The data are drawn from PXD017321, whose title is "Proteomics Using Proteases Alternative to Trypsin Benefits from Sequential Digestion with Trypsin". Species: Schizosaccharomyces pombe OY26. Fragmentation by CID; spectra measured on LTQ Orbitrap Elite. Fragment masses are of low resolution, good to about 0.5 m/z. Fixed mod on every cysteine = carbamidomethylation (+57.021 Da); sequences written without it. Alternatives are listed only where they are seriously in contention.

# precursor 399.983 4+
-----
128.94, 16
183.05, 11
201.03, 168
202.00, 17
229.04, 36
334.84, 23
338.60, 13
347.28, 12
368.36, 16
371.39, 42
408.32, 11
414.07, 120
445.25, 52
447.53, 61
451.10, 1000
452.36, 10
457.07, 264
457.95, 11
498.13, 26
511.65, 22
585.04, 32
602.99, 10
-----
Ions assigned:
mz,ion
334.84,y6 2+
447.53,y8 2+
511.65,y9 2+
585.04,y10 2+
414.07,y11 3+
229.04,b2
451.10,y12-H2O 3+
201.03,a2
457.07,y12 3+ or b8-NH3 2+
Call: DIEAFKPKALHLSK
Probability correct: 99%
Other contenders: none close
Modified residues: none
Formula: C74H121N19O20
Theoretical neutral mass: 1595.9035 Da
Cleavages seen: 6 of 13
Cleavage: one end was not made by the enzyme
Order not fixed by the main ion series: D1-I2, P7-K8, A9-K14